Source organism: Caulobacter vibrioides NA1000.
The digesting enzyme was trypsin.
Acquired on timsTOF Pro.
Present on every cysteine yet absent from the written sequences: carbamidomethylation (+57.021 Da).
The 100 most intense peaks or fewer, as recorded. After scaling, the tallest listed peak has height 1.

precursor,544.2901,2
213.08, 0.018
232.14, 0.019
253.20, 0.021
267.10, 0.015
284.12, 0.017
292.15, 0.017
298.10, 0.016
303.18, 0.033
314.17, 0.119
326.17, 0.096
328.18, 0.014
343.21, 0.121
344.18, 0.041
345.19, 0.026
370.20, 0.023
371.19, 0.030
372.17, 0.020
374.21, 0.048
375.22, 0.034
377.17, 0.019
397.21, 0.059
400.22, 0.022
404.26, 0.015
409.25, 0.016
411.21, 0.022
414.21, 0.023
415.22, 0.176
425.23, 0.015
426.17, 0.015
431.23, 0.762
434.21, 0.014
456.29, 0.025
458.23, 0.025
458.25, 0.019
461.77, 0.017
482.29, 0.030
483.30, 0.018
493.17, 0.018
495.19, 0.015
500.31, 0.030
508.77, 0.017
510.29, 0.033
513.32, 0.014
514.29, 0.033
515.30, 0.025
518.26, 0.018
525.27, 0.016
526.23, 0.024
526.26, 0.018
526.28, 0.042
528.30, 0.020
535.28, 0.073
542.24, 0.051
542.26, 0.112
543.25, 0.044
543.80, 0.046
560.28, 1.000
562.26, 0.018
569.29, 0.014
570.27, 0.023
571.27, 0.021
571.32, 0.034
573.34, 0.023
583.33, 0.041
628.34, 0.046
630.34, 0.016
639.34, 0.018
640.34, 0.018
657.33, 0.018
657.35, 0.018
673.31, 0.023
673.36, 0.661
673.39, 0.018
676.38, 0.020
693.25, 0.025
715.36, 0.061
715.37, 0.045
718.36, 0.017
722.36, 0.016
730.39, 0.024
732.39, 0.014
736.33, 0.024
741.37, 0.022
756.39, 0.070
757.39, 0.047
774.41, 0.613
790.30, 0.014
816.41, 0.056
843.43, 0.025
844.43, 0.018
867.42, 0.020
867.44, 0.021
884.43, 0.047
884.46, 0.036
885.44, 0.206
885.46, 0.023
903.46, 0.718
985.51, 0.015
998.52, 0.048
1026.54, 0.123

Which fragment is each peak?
[(232.14, "y(2) +GR"), (303.18, "y(3) +A"), (374.21, "y(4) +A"), (431.23, "y(5) +G"), (560.28, "y(6) +E"), (673.36, "y(7) +L"), (774.41, "y(8) +T"), (903.46, "y(9) +E"), (508.77, "y(10)++ +L"), (314.17, "b(3) +ALE"), (415.22, "b(4) +T"), (528.30, "b(5) +L"), (657.35, "b(6) +E"), (414.21, "y(5)-NH3"), (542.26, "y(6)-H2O"), (328.18, "y(7)-H2O++"), (756.39, "y(8)-H2O"), (885.44, "y(9)-H2O"), (998.52, "y(10)-H2O"), (397.21, "b(4)-H2O"), (510.29, "b(5)-H2O"), (639.34, "b(6)-H2O"), (500.31, "a(5)"), (535.28, "precursor-H2O++"), (326.17, "internal LET-H2O"), (344.18, "internal LET"), (371.19, "internal LEGA"), (757.39, "y(8)-H2O isotope")]

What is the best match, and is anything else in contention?
ALETLEGAAGR
Confidence: 99%
Close rivals: none close

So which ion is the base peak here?
The peak at m/z 560.28 comes from y(6), that is, the last 6 residues (EGAAGR), charge 1+.

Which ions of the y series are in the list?
y2, y3, y4, y5, y6, y7, y8, y9 and y10.

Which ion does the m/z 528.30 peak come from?
Peak at m/z 528.30, assigned b(5): the first 5 residues (ALETL), charge 1+.